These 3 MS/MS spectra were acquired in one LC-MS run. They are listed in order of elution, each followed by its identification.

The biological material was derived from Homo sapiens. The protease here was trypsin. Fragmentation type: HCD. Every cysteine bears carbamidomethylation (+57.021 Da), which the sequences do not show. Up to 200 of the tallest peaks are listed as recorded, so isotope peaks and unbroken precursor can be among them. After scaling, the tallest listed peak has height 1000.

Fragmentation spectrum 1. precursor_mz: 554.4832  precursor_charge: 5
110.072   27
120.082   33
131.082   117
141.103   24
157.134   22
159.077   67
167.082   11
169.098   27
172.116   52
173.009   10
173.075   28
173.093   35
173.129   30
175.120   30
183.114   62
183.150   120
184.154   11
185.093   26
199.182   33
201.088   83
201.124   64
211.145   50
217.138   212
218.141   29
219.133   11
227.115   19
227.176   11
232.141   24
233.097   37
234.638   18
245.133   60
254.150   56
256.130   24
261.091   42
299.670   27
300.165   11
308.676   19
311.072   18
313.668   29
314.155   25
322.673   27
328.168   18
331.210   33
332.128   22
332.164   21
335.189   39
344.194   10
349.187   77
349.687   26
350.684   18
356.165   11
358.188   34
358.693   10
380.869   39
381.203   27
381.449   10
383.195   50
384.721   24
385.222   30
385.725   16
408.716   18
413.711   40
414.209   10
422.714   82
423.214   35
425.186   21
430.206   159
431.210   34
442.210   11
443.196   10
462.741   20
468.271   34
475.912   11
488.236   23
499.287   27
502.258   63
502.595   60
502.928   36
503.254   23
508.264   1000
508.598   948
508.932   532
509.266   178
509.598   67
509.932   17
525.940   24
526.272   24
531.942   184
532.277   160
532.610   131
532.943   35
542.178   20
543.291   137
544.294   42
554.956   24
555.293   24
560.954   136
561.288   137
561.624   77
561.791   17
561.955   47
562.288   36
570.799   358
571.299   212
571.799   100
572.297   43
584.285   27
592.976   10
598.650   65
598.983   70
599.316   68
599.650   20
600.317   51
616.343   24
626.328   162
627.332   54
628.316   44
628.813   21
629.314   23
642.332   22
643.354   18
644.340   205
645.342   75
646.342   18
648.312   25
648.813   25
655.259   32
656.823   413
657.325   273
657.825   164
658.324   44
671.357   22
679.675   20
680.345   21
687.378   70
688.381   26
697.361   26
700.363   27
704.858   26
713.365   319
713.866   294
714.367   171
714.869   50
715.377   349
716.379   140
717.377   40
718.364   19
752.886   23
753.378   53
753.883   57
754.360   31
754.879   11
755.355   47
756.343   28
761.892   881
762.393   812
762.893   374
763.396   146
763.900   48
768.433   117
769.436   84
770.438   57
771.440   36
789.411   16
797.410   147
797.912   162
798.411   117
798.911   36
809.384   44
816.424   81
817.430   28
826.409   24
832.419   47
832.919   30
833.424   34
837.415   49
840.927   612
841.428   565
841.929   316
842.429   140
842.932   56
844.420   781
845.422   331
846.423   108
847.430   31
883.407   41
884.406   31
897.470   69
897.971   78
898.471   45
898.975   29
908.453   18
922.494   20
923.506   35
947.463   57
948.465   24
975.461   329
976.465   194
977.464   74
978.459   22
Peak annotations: 175.120 y1+ +R, 232.141 y2+ +G, 331.210 y3+ +V, 468.271 y4+ +H, 234.638 y4++, 700.363 y6+ +TM, 350.684 y6++, 837.415 y7+ +H, 570.799 y9++ +FR, 380.869 y9+++, 628.316 y10++ +D, 656.823 y11++ +G, 713.365 y12++ +L, 475.912 y12+++, 761.892 y13++ +P, 508.264 y13+++, 797.410 y14++ +A, 531.942 y14+++, 840.927 y15++ +S, 560.954 y15+++, 897.470 y16++ +I, 598.650 y16+++, 642.332 y17+++ +M, 430.206 b4+, 543.291 b5+ +L, 644.340 b6+ +T, 322.673 b6++, 715.377 b7+ +A, 358.188 b7++, 844.420 b8+ +E, 422.714 b8++, 975.461 b9+ +M, 488.236 b9++, 648.312 y11-NH3++, 704.858 y12-NH3++, 752.886 y13-H2O++, 753.378 y13-NH3++, 832.419 y15-NH3++, 227.115 b2-NH3+, 626.328 b6-H2O+, 313.668 b6-H2O++, 697.361 b7-H2O+, 349.187 b7-H2O++, 826.409 b8-H2O+, 413.711 b8-H2O++, 616.343 a6+, 687.378 a7+, 816.424 a8+, 947.463 a9+, 131.082 int(SA-CO), 141.103 int(AP-CO), 159.077 int(SA), 169.098 int(AP), 173.093 int(TA), 173.129 int(IS-CO), 183.114 int(IS-H2O), 183.150 int(PL-CO), 201.088 int(AE), 201.124 int(IS), 211.145 int(PL), 217.138 int(MI-CO), 233.097 int(TM), 245.133 int(MI), 256.130 int(SAP), 261.091 int(EM), 314.155 int(MIS-H2O), 332.128 int(AEM), 332.164 int(MIS), 383.195 int(PLGD), 110.072 imm. H, 120.082 imm. F, 184.154 int(PL-CO) isotope, 218.141 int(MI-CO) isotope, 349.687 b7-H2O++ isotope, 358.693 b7++ isotope, 381.203 y9+++ isotope, 414.209 b8-H2O++ isotope, 423.214 b8++ isotope, 431.210 b4+ isotope, 508.598 y13+++ isotope, 508.932 y13+++ 2nd isotope, 509.266 y13+++ 3rd isotope, 532.277 y14+++ isotope, 532.610 y14+++ 2nd isotope, 532.943 y14+++ 3rd isotope, 544.294 b5+ isotope, 561.288 y15+++ isotope, 561.624 y15+++ 2nd isotope, 561.955 y15+++ 3rd isotope, 571.299 y9++ isotope, 571.799 y9++ 2nd isotope, 572.297 y9++ 3rd isotope, 598.983 y16+++ isotope, 599.316 y16+++ 2nd isotope, 599.650 y16+++ 3rd isotope, 627.332 b6-H2O+ isotope, 628.813 y10++ isotope, 629.314 y10++ 2nd isotope, 645.342 b6+ isotope, 646.342 b6+ 2nd isotope, 648.813 y11-NH3++ isotope, 657.325 y11++ isotope, 657.825 y11++ 2nd isotope, 658.324 y11++ 3rd isotope, 688.381 a7+ isotope, 713.866 y12++ isotope, 714.367 y12++ 2nd isotope, 714.869 y12++ 3rd isotope, 716.379 b7+ isotope, 717.377 b7+ 2nd isotope, 753.883 y13-NH3++ isotope, 762.393 y13++ isotope, 762.893 y13++ 2nd isotope, 763.396 y13++ 3rd isotope, 797.912 y14++ isotope, 798.411 y14++ 2nd isotope, 798.911 y14++ 3rd isotope, 817.430 a8+ isotope, 832.919 y15-NH3++ isotope, 833.424 y15-NH3++ 2nd isotope, 841.428 y15++ isotope, 841.929 y15++ 2nd isotope, 842.429 y15++ 3rd isotope, 845.422 b8+ isotope, 846.423 b8+ 2nd isotope, 847.430 b8+ 3rd isotope, 897.971 y16++ isotope, 898.471 y16++ 2nd isotope, 898.975 y16++ 3rd isotope, 948.465 a9+ isotope, 976.465 b9+ isotope, 977.464 b9+ 2nd isotope, 978.459 b9+ 3rd isotope
Call: SRADLTAEMISAPLGDFRHTMHVGR
Probability: 0.99
Also possible: -
Molecular formula: C117H190N38O36S2

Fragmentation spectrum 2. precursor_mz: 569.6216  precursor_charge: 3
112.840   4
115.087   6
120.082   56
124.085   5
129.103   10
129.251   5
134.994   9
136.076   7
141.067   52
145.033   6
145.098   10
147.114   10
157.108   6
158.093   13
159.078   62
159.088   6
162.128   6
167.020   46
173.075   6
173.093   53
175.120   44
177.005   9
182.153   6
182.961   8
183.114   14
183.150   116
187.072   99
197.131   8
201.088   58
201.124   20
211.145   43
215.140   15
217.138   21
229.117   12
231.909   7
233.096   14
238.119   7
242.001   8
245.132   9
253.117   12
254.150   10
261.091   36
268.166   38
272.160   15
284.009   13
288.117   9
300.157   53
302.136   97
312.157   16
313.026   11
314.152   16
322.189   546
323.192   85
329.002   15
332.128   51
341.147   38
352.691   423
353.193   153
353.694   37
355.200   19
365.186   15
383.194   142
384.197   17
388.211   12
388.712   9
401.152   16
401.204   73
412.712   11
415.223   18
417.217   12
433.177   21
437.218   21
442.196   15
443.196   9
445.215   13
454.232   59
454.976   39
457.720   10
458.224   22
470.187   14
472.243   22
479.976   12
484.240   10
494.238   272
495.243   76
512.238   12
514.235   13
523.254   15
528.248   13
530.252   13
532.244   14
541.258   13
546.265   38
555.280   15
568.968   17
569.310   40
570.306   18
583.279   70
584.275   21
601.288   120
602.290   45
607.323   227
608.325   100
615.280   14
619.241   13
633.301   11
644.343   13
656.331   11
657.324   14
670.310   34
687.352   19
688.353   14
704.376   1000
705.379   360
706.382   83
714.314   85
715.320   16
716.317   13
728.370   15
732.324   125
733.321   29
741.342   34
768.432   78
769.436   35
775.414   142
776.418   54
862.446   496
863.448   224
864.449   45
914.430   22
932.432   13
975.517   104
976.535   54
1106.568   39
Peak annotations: 175.120 y1+ +R, 322.189 y2+ +F, 437.218 y3+ +D, 494.238 y4+ +G, 607.323 y5+ +L, 704.376 y6+ +P, 352.691 y6++, 775.414 y7+ +A, 388.211 y7++, 862.446 y8+ +S, 1106.568 y10+ +MI, 187.072 b2+ +AD, 300.157 b3+ +L, 401.204 b4+ +T, 472.243 b5+ +A, 601.288 b6+ +E, 732.324 b7+ +M, 157.108 y1-H2O+, 158.093 y1-NH3+, 687.352 y6-NH3+, 383.194 b4-H2O+, 454.232 b5-H2O+, 583.279 b6-H2O+, 714.314 b7-H2O+, 914.430 b9-H2O+, 159.078 a2+, 272.160 a3+, 145.098 int(TA-CO), 173.093 int(TA), 183.114 int(IS-H2O), 183.150 int(PL-CO), 197.131 int(LT-H2O), 201.088 int(AE), 201.124 int(IS), 211.145 int(PL), 215.140 int(LT), 217.138 int(MI-CO), 229.117 int(DL), 233.096 int(EM-CO), 245.132 int(MI), 261.091 int(EM), 268.166 int(PLG), 302.136 int(TAE), 332.128 int(AEM), 415.223 int(LTAE), 433.177 int(TAEM), 445.215 int(AEMI), 120.082 imm. F, 323.192 y2+ isotope, 353.193 y6++ isotope, 353.694 y6++ 2nd isotope, 384.197 b4-H2O+ isotope, 388.712 y7++ isotope, 495.243 y4+ isotope, 602.290 b6+ isotope, 608.325 y5+ isotope, 688.353 y6-NH3+ isotope, 705.379 y6+ isotope, 706.382 y6+ 2nd isotope, 715.320 b7-H2O+ isotope, 716.317 b7-H2O+ 2nd isotope, 733.321 b7+ isotope, 776.418 y7+ isotope, 863.448 y8+ isotope, 864.449 y8+ 2nd isotope
Call: ADLTAEMISAPLGDFR
Probability: 0.99
Also possible: -
Molecular formula: C74H119N19O25S

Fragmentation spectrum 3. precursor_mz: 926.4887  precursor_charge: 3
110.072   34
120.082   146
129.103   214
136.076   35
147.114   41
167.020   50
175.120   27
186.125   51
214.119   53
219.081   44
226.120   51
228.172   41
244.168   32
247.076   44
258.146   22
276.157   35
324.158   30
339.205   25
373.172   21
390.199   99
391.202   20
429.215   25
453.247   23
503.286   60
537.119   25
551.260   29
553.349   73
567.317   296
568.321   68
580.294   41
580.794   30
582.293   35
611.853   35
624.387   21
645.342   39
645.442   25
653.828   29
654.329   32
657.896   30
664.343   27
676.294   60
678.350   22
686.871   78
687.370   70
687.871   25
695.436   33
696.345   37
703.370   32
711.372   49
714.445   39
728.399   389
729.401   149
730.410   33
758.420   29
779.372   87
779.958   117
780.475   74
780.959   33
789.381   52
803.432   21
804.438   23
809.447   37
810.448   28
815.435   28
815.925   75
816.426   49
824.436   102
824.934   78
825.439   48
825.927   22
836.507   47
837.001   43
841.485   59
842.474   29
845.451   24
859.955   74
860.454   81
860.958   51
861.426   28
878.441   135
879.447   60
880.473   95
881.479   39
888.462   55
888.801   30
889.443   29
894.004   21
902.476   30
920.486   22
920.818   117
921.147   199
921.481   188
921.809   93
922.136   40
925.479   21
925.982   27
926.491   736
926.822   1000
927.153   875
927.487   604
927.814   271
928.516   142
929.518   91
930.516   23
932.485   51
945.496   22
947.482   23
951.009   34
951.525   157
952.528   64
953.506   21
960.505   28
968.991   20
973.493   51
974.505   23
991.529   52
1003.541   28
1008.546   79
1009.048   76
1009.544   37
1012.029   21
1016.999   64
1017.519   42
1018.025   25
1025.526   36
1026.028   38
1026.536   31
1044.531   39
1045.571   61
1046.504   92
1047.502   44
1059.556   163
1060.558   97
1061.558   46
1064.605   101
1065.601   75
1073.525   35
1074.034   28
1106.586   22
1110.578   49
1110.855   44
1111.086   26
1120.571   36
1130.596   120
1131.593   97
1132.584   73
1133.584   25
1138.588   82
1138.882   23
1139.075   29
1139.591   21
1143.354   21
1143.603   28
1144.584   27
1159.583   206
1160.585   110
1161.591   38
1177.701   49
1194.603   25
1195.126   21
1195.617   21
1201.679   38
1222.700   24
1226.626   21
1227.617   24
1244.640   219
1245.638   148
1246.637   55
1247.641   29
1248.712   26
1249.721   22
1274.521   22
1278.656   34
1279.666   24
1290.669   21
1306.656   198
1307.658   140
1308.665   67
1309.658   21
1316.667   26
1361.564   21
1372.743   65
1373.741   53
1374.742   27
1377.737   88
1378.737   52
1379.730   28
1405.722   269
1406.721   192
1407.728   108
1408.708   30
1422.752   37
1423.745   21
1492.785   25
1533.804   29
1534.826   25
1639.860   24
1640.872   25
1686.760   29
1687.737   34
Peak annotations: 147.114 y1+ +K, 276.157 y2+ +E, 390.199 y3+ +N, 503.286 y4+ +L, 728.399 y6+ +PQ, 841.485 y7+ +L, 928.516 y8+ +S, 1059.556 y9+ +M, 1130.596 y10+ +A, 1244.640 y11+ +N, 1372.743 y12+ +K, 686.871 y12++, 247.076 b2+ +DM, 1046.504 b10+, 1159.583 b11+ +L, 580.294 b11++, 1306.656 b12+ +F, 653.828 b12++, 1405.722 b13+ +V, 703.370 b13++, 824.436 b15++ +KN, 859.955 b16++ +A, 968.991 b18++ +MS, 1025.526 b19++ +L, 129.103 y1-H2O+, 258.146 y2-H2O+, 373.172 y3-NH3+, 711.372 y6-NH3+, 1226.626 y11-H2O+, 1227.617 y11-NH3+, 678.350 y12-NH3++, 815.435 b15-H2O++, 815.925 b15-NH3++, 219.081 a2+, 1131.593 a11+, 1278.656 a12+, 1377.737 a13+, 920.486 precursor-H2O+++, 920.818 precursor-NH3+++, 926.491 precursor+++, 226.120 int(PQ), 228.172 int(VK), 339.205 int(LPQ), 453.247 int(PQLN), 582.293 int(PQLNE), 120.082 imm. F, 391.202 y3+ isotope, 580.794 b11++ isotope, 654.329 b12++ isotope, 687.370 y12++ isotope, 687.871 y12++ 2nd isotope, 729.401 y6+ isotope, 730.410 y6+ 2nd isotope, 816.426 b15-NH3++ isotope, 824.934 b15++ isotope, 825.439 b15++ 2nd isotope, 860.454 b16++ isotope, 860.958 b16++ 2nd isotope, 921.147 precursor-NH3+++ isotope, 921.481 precursor-NH3+++ 2nd isotope, 921.809 precursor-NH3+++ 3rd isotope, 926.822 precursor+++ isotope, 927.153 precursor+++ 2nd isotope, 927.487 precursor+++ 3rd isotope, 929.518 y8+ isotope, 930.516 y8+ 2nd isotope, 1026.028 b19++ isotope, 1026.536 b19++ 2nd isotope, 1047.502 b10+ isotope, 1060.558 y9+ isotope, 1061.558 y9+ 2nd isotope, 1160.585 b11+ isotope, 1161.591 b11+ 2nd isotope, 1245.638 y11+ isotope, 1246.637 y11+ 2nd isotope, 1247.641 y11+ 3rd isotope, 1279.666 a12+ isotope, 1307.658 b12+ isotope, 1308.665 b12+ 2nd isotope, 1309.658 b12+ 3rd isotope, 1373.741 y12+ isotope, 1374.742 y12+ 2nd isotope, 1378.737 a13+ isotope, 1379.730 a13+ 2nd isotope, 1406.721 b13+ isotope, 1407.728 b13+ 2nd isotope
Call: DMLGSLRDSALFVKNAMSLPQLNEK
Probability: 0.99
Also possible: -
Molecular formula: C120H201N33O38S2